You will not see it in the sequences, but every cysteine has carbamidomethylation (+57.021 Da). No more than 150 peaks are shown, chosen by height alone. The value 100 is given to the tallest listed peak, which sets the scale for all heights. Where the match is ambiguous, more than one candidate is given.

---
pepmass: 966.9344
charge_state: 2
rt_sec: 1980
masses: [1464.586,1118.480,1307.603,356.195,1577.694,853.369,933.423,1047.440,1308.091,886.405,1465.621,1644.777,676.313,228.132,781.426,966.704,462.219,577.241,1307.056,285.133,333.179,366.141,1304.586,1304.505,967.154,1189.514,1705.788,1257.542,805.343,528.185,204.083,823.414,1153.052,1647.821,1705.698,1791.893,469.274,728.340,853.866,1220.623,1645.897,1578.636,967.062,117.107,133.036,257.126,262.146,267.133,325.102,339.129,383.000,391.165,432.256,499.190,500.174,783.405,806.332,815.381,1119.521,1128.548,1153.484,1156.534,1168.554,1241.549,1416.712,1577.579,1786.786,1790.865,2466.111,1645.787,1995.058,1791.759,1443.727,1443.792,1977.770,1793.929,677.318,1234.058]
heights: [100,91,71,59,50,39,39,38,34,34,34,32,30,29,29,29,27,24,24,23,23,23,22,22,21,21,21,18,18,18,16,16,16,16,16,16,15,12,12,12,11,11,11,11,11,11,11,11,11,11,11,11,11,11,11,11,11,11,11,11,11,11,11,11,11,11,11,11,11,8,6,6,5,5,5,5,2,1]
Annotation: 333.18 [y3 +ADK], 462.22 [y4 +E], 577.24 [y5 +D], 676.31 [y6 +V], 805.34 [y7 +E], 933.42 [y8 +Q], 1047.44 [y9 +N], 1118.48 [y10 +A], 1189.51 [y11 +A], 1464.59 [y13 +CD], 1577.69 [y14 +L], 1705.70 [y15 +Q], 853.37 [y15++], 228.13 [b2 +VQ], 356.20 [b3 +Q], 469.27 [b4 +L], 815.38 [b7 +CDA], 886.41 [b8 +A], 1257.54 [b11 +NQE], 1786.79 [b16], 257.13 [QQ internal], 677.32 [y6 M+1], 853.87 [y15++ M+1]
Rank 1: VQQLCDAANQEVDEADK 0.99
Theoretical neutral mass: 1931.8531 Da | Precursor error: +0.6 ppm | Backbone bonds with an ion: 13 of 16 | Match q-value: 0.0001 | Measured neutral mass: 1931.854 Da

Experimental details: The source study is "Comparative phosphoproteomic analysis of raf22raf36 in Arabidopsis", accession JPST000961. Sampled organism(s): Arabidopsis thaliana. Phosphopeptide-enriched protein digests from Arabidopsis plants analysed by LC-MS/MS on a TripleTOF 5600. Enzyme used for proteolysis: trypsin. For these measurements the instrument was TripleTOF 5600.